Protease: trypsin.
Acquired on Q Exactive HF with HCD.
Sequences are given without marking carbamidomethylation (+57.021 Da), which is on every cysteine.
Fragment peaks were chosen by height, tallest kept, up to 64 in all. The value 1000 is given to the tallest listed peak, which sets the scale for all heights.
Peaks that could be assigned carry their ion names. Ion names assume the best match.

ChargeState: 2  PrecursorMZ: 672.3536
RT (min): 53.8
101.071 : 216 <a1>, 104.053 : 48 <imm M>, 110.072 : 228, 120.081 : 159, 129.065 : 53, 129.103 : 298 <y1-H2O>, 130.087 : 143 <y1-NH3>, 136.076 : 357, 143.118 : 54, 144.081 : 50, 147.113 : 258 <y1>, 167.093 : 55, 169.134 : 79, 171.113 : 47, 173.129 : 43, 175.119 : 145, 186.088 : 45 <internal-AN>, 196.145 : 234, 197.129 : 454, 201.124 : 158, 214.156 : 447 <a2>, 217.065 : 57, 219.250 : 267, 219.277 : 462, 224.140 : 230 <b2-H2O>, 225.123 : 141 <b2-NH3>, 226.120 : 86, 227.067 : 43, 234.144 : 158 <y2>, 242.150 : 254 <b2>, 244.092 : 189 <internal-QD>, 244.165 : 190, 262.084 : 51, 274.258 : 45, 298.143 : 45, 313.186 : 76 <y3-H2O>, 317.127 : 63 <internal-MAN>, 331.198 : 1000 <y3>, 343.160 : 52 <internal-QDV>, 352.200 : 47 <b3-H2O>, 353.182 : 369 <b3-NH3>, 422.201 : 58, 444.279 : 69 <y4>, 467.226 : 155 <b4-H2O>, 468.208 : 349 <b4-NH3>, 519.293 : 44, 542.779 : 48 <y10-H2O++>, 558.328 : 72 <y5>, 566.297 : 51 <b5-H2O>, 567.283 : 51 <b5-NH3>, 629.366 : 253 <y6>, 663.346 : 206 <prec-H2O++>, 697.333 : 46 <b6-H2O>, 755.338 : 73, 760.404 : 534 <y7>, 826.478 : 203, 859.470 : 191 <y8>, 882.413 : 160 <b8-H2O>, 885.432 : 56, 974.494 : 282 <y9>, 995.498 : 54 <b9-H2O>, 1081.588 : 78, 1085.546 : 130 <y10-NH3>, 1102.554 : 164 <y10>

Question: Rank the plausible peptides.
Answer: QLQDVMANLPSK (confidence 99%)